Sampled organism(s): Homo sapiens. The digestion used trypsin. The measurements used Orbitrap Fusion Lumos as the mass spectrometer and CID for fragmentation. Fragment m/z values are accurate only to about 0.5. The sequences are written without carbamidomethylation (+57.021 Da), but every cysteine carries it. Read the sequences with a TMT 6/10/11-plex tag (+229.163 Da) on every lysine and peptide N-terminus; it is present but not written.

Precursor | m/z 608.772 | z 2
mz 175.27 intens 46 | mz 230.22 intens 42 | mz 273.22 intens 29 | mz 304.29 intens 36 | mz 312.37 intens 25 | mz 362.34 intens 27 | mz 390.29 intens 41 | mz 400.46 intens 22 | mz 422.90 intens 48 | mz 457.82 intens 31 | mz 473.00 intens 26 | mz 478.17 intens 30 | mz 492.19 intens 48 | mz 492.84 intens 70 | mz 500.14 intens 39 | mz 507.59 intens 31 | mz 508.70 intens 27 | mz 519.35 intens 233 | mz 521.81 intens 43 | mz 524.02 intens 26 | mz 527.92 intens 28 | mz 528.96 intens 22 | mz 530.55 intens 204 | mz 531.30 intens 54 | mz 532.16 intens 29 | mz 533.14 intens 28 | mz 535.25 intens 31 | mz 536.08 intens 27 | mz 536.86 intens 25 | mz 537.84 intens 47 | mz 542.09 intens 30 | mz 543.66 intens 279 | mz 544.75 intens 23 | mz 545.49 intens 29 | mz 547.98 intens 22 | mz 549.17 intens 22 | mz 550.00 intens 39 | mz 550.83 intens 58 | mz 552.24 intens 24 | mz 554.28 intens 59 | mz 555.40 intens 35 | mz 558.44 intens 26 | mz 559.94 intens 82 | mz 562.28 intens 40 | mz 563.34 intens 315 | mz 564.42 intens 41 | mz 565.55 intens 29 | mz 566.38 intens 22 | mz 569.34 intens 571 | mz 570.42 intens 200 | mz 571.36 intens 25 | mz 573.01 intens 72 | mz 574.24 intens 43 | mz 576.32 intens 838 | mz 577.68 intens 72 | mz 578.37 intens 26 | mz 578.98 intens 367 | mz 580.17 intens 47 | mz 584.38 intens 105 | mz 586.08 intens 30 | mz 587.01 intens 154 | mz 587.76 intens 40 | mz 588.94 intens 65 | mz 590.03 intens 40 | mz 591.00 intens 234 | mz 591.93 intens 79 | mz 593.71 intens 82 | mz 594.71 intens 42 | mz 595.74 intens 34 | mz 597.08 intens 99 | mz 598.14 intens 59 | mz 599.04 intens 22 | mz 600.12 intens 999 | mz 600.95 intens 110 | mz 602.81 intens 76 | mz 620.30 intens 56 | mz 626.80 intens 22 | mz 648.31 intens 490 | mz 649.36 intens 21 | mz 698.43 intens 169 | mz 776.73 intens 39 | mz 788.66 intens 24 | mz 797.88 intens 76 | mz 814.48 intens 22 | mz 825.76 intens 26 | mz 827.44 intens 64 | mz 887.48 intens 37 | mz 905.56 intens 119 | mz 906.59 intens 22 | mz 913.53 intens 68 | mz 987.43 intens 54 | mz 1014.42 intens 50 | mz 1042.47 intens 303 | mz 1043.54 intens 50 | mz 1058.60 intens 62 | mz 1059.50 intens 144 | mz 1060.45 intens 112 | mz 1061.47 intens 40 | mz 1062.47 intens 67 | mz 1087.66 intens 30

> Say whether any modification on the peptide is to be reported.
No, there is none to report.

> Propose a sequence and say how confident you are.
{"CEEPCHR": "highly likely, 95%"}

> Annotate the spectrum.
y1 +R at 175.27; y2 +H at 312.37; y4 +PC at 569.34; y5 +E at 698.43; y6 +E at 827.44; b1 +C at 390.29; b2 +E at 519.35; b3 +E at 648.31; b5 +PC at 905.56; b6 +H at 1042.47; b5-H2O at 887.48; a1 at 362.34; a3 at 620.30; parent-H2O++ at 600.12; y4 13C at 570.42; b3 13C at 649.36; b5 13C at 906.59; b6 13C at 1043.54

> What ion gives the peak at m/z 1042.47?
The peak at m/z 1042.47 is the ion b6, which here means the first 6 residues (CEEPCH), charge 1+.